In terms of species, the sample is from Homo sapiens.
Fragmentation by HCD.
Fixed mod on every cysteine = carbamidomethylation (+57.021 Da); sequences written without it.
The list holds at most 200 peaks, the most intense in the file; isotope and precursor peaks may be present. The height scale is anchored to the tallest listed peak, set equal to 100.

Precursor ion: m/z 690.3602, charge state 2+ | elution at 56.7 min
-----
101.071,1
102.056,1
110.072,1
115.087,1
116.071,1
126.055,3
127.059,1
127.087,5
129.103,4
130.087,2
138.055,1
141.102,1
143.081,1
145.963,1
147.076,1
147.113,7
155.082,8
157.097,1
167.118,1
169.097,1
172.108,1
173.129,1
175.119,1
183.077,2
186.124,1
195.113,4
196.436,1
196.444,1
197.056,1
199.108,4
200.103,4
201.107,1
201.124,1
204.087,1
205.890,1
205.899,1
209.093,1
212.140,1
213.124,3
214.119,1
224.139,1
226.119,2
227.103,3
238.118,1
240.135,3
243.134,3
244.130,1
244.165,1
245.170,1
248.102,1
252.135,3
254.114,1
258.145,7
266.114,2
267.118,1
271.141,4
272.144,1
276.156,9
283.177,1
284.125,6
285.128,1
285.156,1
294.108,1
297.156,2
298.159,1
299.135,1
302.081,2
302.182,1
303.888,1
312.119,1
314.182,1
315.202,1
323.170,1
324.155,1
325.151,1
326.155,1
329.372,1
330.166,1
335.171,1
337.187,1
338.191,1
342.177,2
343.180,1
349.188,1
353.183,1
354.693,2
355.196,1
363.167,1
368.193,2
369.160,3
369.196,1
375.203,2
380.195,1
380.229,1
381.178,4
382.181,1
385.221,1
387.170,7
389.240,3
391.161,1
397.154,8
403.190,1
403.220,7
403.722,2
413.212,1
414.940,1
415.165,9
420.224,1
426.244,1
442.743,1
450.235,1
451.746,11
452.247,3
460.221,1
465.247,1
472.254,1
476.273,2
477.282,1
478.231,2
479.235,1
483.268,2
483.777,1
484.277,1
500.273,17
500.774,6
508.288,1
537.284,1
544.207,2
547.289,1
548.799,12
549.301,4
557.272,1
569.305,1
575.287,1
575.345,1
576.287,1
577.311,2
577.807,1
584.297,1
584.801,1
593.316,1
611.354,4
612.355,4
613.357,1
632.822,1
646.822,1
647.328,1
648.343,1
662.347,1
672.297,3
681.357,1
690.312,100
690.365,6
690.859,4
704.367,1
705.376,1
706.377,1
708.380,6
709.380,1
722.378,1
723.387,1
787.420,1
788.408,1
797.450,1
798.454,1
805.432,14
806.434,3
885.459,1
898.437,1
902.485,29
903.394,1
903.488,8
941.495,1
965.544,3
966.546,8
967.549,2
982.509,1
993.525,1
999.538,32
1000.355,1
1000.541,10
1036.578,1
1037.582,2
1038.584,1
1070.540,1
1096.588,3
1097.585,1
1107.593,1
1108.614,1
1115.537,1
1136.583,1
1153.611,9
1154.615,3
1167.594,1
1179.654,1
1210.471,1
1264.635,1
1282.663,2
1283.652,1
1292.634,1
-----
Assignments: 116.071 = y1; 213.124 = y2; 426.244 = y4; 483.268 = y5; 708.380 = y7; 354.693 = y7^2; 805.432 = y8; 403.220 = y8^2; 902.485 = y9; 451.746 = y9^2; 999.538 = y10; 500.273 = y10^2; 1096.588 = y11; 548.799 = y11^2; 1153.611 = y12; 577.311 = y12^2; 1282.663 = y13; 227.103 = b2; 284.125 = b3; 381.178 = b4; 478.231 = b5; 575.287 = b6; 1167.594 = b12; 584.297 = b12^2; 1264.635 = b13; 632.822 = b13^2; 195.113 = y2-H2O; 788.408 = y8-NH3; 885.459 = y9-NH3; 982.509 = y10-NH3; 1136.583 = y12-NH3; 209.093 = b2-H2O; 266.114 = b3-H2O; 363.167 = b4-H2O; 460.221 = b5-H2O; 557.272 = b6-H2O; 199.108 = a2; 353.183 = a4; 450.235 = a5; 547.289 = a6; 681.357 = precursor-H2O^2; 127.087 = int GP-CO; 155.082 = int GP; 226.119 = int PQ; 252.135 = int GPP; 323.170 = int PPQ; 349.188 = int GPPP; 380.195 = int PPQG; 420.224 = int PPPQ; 593.316 = int PPQGGR; 101.071 = Imm-Q; 267.118 = b3-H2O 13C; 285.128 = b3 13C; 355.196 = y7^2 13C; 382.181 = b4 13C; 403.722 = y8^2 13C; 452.247 = y9^2 13C; 479.235 = b5 13C; 500.774 = y10^2 13C; 549.301 = y11^2 13C; 577.807 = y12^2 13C; 584.801 = b12^2 13C; 709.380 = y7 13C; 806.434 = y8 13C; 903.488 = y9 13C; 1000.541 = y10 13C; 1097.585 = y11 13C; 1154.615 = y12 13C
Possible sequences:
- PQ[+0.9840]GPPPPPQGGRPP (99%)
Calculated monoisotopic mass: 1378.6993 Da; Cleavages seen: 11 of 13; Protein match: Basic salivary proline-rich protein 4 (PRB4, P10163); Residues: 287-300; Protein's organism: Homo sapiens; Neutral mass: 1378.706 Da